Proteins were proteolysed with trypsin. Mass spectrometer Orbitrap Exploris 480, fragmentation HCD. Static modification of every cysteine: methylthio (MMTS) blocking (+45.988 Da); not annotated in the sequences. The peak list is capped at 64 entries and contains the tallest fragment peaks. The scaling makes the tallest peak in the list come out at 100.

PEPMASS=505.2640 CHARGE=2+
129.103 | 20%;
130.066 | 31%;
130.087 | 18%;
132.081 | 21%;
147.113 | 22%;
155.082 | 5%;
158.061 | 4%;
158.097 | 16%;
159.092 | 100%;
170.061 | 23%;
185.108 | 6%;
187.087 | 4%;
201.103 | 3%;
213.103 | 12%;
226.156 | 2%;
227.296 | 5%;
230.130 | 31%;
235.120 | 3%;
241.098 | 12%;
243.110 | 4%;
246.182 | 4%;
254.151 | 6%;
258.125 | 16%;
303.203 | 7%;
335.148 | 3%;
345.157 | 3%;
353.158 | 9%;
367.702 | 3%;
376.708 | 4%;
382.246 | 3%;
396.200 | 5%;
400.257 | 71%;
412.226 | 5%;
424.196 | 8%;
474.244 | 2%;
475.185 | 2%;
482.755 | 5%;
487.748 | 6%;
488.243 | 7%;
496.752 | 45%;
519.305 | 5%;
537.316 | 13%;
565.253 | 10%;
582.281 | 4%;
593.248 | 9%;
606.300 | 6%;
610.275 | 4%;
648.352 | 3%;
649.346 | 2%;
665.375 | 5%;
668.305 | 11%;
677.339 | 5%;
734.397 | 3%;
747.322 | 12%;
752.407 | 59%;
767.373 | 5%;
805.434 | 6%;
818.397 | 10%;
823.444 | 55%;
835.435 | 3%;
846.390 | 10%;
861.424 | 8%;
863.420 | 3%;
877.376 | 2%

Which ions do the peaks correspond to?
y1+ +K 147.113 | y2+ +V 246.182 | y3+ +G 303.203 | y4+ +P 400.257 | y5+ +H 537.316 | y6+ +Q 665.375 | y7+ +S 752.407 | y7++ 376.708 | y8+ +A 823.444 | y8++ 412.226 | b2+ +WA 258.125 | b3+ +S 345.157 | b5+ +QH 610.275 | b8+ +PGV 863.420 | y1-H2O+ 129.103 | y1-NH3+ 130.087 | y4-H2O+ 382.246 | y6-NH3+ 648.352 | y7-H2O+ 734.397 | y7-H2O++ 367.702 | y8-H2O+ 805.434 | b5-NH3+ 593.248 | b7-NH3+ 747.322 | b8-NH3+ 846.390 | a2+ 230.130 | a5+ 582.281 | precursor-NH3++ 496.752 | internal PG 155.082 | internal HP 235.120 | internal PGV 254.151 | internal SQH-H2O 335.148 | internal SQH 353.158 | internal ASQH 424.196 | immonium W 159.092

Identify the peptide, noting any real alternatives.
{"WASQHPGVK": 0.99}

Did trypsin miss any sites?
Count: 0.

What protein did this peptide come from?
Acetyl-CoA carboxylase 1 (ACC1, Q38970), residues 1529 to 1537; the same sequence is also encoded elsewhere (other genes: 3).

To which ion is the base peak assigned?
Identity of m/z 159.092: immonium W - the immonium ion of tryptophan.